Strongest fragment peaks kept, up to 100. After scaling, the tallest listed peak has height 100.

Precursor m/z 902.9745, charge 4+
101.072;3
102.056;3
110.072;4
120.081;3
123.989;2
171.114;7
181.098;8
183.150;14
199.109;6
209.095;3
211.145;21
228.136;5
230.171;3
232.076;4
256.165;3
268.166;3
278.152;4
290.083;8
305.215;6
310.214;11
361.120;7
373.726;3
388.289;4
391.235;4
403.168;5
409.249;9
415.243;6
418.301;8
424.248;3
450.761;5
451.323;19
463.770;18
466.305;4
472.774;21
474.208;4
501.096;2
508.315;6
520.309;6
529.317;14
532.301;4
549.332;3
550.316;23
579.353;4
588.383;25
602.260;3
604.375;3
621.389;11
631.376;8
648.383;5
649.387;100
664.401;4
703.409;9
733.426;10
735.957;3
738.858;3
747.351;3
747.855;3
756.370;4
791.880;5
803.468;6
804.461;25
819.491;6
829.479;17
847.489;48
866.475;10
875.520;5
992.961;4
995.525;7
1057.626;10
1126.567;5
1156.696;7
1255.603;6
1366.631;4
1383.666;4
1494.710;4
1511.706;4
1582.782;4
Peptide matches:
1. (+304.21)-SGTVPTPLVVGLGAAC(+57.02)ELAQQEMEYDHK(+304.21) (99%)
Modified residues: a TMTpro tag on the N-terminus, carbamidomethylation on C16 and a TMTpro tag on K28 | Chemical formula: C145[13C]14H256N36[15N]4O50S2 | Explained intensity: 72% | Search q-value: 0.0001 | Protein: Cysteine desulfurase (Nfs1, Q9Z1J3) | Position in protein: 295-322 | Protein's organism: Mus musculus | Neutral mass: 3607.869 Da | Order not fixed by the main ion series: S1-T3, P5-T6, P7-L8, V10-A15, C16-L18
Interpreted peaks: 101.072 [imm(Q)], 102.056 [imm(E)], 110.072 [imm(H)], 171.114 [GL internal], 181.098 [PT-H2O internal], 183.150 [PL-CO internal], 199.109 [PT internal], 211.145 [PL internal], 228.136 [GLG internal], 232.076 [AC(+57.02) internal], 256.165 [VVG internal], 290.083 [C(+57.02)E internal], 305.215 [intact tag], 310.214 [PLV internal], 361.120 [AC(+57.02)E internal], 403.168 [C(+57.02)EL internal], 409.249 [PTPL internal], 451.323 [y(1)], 466.305 [PLVVG internal], 474.208 [AC(+57.02)EL internal], 508.315 [PTPLV internal], 532.301 [b(3)-H2O], 550.316 [b(3)], 588.383 [y(2)], 621.389 [a(4)], 631.376 [b(4)-H2O], 649.387 [b(4)], 703.409 [y(3)], 747.351 [y(9)-H2O 2+], 747.855 [y(9)-NH3 2+], 756.370 [y(9) 2+], 791.880 [y(10) 2+], 819.491 [a(6)], 829.479 [b(6)-H2O], 847.489 [b(6)], 866.475 [y(4)], 992.961 [y(13) 2+], 995.525 [y(5)], 1057.626 [b(8)], 1126.567 [y(6)], 1156.696 [b(9)], 1255.603 [y(7)], 1366.631 [y(8)-NH3], 1383.666 [y(8)], 1494.710 [y(9)-NH3], 1511.706 [y(9)]

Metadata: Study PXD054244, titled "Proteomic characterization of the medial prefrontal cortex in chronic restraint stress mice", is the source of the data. Sampled organism(s): Mus musculus. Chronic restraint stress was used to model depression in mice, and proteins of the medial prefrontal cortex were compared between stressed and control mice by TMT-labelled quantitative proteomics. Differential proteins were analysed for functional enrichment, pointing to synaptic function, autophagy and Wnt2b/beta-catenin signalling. Sample details: material: medial prefrontal cortex. Proteins were proteolysed with trypsin. Mass spectrometer: Orbitrap Fusion Lumos.